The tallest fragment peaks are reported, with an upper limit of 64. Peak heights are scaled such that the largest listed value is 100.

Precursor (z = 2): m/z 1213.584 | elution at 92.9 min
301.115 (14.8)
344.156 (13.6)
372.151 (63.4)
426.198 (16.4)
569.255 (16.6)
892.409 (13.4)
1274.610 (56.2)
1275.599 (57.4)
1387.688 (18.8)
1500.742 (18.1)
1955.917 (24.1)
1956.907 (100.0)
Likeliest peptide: GENAVPNEDLIGPIDSSDEWIR
Match probability: 0.90
Modified residues: none | Chemical formula: C104H160N28O39 | Theoretical neutral mass: 2425.1397 Da | Cleavages seen: 7 of 21 | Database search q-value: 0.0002 | Neutral mass: 2425.153 Da | Order taken from the database: G1-N3, P6-D9, G12-D15, S16-R22
Assigned peaks: 301.115 b3 | 344.156 a4 | 372.151 b4 | 569.255 internal PNEDL | 892.409 y7 | 1274.610 y11 | 1387.688 y12 | 1500.742 y13 | 1955.917 y17

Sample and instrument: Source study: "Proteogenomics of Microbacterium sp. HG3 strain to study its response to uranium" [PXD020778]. The sample originates from Microbacterium sp. Sample conditions: strain: HG3. Proteins were cut into peptides with trypsin. Spectra were acquired on Q Exactive HF.